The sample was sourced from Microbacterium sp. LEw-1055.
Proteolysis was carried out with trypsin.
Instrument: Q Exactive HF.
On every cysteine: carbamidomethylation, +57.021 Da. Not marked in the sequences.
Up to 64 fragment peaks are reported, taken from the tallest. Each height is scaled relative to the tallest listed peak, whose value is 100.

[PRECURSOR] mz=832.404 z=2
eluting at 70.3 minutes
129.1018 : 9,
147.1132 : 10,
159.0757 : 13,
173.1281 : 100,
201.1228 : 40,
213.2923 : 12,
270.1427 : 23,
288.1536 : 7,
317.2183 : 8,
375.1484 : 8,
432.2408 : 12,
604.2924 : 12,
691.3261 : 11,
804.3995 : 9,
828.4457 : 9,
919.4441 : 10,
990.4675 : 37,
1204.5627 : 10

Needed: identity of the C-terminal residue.
Lysine, symbol K.

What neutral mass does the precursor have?
Take the m/z, subtract 1.00728, multiply what remains by 2, and you get 1662.793 Da.

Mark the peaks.
147.1132 [y(1) +K]; 317.2183 [y(3) +AV]; 432.2408 [y(4) +D]; 604.2924 [y(6) +GD]; 691.3261 [y(7) +S]; 804.3995 [y(8) +L]; 919.4441 [y(9) +D]; 990.4675 [y(10) +A]; 1204.5627 [y(12) +DV]; 201.1228 [b(2) +SL]; 288.1536 [b(3) +S]; 129.1018 [y(1)-H2O]; 270.1427 [b(3)-H2O]; 173.1281 [a(2)]; 159.0757 [int. SA]; 375.1484 [int. SATD]

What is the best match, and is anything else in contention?
1) SLSATDVADLSGDDAVK | very high, 99%

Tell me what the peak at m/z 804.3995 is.
m/z 804.3995 is assigned as y(8), that is, the last 8 residues (LSGDDAVK), charge 1+.

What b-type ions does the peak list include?
b2 and b3.

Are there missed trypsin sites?
No site was missed.